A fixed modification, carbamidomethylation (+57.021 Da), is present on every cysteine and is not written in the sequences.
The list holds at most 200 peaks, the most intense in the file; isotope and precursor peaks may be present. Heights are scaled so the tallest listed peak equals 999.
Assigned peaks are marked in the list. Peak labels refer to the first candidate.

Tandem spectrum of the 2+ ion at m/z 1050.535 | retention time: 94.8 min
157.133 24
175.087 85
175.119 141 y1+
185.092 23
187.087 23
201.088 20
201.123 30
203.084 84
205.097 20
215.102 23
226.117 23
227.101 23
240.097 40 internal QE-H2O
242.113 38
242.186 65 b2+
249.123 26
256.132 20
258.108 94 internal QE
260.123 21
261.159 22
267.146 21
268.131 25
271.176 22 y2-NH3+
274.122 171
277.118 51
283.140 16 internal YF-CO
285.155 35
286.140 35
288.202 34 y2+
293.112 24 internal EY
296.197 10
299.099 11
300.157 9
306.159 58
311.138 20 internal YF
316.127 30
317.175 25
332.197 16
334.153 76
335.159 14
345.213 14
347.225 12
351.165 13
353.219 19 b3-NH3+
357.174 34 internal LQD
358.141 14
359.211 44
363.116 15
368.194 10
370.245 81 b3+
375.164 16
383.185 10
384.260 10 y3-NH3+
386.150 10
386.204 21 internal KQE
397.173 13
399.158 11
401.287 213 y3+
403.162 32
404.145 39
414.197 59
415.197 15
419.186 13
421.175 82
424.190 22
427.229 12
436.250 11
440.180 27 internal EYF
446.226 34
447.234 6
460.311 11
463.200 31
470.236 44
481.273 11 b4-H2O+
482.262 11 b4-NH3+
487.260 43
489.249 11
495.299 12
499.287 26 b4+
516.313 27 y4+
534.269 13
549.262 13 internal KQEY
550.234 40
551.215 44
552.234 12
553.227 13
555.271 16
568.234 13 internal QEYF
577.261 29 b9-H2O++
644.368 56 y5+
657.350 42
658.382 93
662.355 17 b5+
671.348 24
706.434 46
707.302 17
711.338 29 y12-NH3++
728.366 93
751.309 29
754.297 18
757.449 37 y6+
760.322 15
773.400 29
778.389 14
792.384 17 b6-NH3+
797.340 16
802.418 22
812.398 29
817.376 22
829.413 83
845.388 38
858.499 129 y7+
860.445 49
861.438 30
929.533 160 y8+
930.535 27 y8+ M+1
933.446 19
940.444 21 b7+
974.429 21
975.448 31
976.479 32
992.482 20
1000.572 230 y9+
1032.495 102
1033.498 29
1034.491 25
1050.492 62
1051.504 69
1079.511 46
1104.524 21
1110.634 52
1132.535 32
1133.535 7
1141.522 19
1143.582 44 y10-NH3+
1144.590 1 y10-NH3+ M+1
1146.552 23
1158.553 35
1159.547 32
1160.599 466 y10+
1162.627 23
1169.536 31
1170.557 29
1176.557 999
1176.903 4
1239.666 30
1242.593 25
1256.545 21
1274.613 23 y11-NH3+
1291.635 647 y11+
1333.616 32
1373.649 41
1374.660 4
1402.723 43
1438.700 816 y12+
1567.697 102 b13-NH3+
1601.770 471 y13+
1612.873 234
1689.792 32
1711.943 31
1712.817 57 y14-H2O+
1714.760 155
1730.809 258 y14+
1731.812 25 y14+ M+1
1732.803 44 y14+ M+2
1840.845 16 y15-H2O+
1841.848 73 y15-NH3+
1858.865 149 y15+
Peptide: LKQEYFMCAATLQDIIR (prob. 99%)
Mods: only the fixed ones; Formula: C93H150N24O27S2; Backbone bonds with an ion: 15 of 16; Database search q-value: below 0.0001; Protein match: Alpha-1,4 glucan phosphorylase (g.41785, A0A1B6EN98); Residues the ladder does not order: L1-K2

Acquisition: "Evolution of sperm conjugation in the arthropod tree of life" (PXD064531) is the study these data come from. Conditions of this sample: organism: Cuerna striata; material: spermatostyles (pooled from several males); extract: SDS-PAGE gel slice, in-gel tryptic digest; fraction: gel slice 2. The digestion used trypsin. The spectra were recorded on Orbitrap Fusion Lumos.